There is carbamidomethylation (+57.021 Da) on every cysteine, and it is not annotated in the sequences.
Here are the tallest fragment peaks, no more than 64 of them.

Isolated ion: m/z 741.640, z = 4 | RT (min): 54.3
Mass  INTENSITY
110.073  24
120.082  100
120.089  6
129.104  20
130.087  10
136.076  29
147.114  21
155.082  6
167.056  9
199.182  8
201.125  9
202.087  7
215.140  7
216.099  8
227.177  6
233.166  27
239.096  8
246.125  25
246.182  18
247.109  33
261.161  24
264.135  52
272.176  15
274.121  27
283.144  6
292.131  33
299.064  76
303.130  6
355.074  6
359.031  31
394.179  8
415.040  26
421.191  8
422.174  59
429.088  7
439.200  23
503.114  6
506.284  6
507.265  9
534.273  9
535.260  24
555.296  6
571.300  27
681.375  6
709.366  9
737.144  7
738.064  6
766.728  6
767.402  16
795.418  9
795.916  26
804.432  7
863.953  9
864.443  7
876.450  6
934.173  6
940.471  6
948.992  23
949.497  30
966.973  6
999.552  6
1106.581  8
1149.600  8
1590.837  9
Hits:
1) QYFLLSSQVGLHPEYREDLEALQVK at M+1: very likely
Mods: none
Formula: C135H208N34O41
Theoretical neutral mass: 2961.5236 Da
Explained intensity: 61%
Bonds covered: 9 of 24
Species: Homo sapiens
Precursor neutral mass: 2962.531 Da (M+1 peak)
Residues the ladder does not order: Q1-Y2, S6-V9, G10-L11, P13-Q23
What each peak is: 110.073: Imm-H | 120.082: Imm-F | 129.104: y1-H2O | 130.087: y1-NH3 | 136.076: Imm-Y | 147.114: y1 | 199.182: int. LL-CO | 201.125: int. LS | 216.099: int. SQ | 227.177: int. LL | 233.166: int. FL-CO | 246.182: y2 | 261.161: int. FL | 264.135: a2 | 274.121: b2-H2O | 292.131: b2 | 303.130: int. SSQ | 421.191: b3-H2O | 422.174: b3-NH3 | 439.200: b3 | 534.273: b4-H2O | 535.260: b4-NH3 | 737.144: precursor-NH3++++ | 766.728: y20+++ | 795.418: y13++ | 795.916: y13++ iso1 | 804.432: y21+++ | 863.953: y14++ | 948.992: y16++ | 949.497: y16++ iso1 | 1149.600: y20++

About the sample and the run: Source species: Homo sapiens. Protease for the digest: trypsin. Note that fragmentation was by HCD.